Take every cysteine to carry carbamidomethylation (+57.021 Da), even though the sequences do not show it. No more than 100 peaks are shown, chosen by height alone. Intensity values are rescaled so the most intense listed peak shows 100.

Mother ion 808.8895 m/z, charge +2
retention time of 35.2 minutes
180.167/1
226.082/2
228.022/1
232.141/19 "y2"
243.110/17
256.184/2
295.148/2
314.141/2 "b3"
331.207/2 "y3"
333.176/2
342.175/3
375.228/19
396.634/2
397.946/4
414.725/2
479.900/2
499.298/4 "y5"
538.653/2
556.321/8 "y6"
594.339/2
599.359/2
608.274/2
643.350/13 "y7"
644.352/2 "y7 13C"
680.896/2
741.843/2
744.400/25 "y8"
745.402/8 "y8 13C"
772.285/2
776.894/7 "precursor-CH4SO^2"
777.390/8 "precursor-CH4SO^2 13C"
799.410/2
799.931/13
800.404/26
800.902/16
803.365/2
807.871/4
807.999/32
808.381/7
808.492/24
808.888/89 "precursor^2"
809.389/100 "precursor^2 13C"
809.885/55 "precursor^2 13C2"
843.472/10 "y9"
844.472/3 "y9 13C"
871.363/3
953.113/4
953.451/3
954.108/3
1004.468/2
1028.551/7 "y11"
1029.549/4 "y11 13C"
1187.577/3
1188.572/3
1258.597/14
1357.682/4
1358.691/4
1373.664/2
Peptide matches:
* PSEQM[Oxidation]GQVTSGPAVGR | almost certain
Modified residues: oxidation on M5
Chemical formula: C65H109N21O25S
Precursor mass error: +1.3 ppm
Matched intensity: 60%
Cleavages seen: 9 of 15
Protein: Coiled-coil domain-containing protein 40 (CCDC40, Q4G0X9)
Residues: 168-183
Precursor neutral mass: 1615.764 Da
Residues whose order the peaks leave open: P1-E3, Q4-M5, G6-Q7, P12-A13, G15-R16

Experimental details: The sample was sourced from Homo sapiens. Peptides were fragmented with HCD.